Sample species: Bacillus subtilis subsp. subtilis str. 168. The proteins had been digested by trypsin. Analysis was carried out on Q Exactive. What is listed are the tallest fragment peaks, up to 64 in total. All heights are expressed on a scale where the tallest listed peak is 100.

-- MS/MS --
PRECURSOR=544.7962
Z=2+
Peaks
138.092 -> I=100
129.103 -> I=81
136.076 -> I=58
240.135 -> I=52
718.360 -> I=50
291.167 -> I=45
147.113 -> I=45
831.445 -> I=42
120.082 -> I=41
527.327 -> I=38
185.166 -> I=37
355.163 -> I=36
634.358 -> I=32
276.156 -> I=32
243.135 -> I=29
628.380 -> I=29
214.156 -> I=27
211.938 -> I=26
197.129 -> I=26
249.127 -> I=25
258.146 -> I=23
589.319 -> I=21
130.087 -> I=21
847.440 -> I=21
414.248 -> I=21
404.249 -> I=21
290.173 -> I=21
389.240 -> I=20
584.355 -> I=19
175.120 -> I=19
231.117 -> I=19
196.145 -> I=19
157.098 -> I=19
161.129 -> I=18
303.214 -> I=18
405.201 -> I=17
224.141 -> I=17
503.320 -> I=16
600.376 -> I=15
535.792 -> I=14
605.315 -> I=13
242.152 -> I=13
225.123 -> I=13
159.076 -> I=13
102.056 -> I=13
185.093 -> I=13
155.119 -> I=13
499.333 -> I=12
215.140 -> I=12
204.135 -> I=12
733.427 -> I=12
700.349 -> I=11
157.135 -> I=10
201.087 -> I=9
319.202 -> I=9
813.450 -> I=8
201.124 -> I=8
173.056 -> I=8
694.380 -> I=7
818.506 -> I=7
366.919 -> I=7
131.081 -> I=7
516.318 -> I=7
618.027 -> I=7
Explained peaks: no assignments
Candidate sequences: no peptide assigned
Precursor neutral mass: 1087.578 Da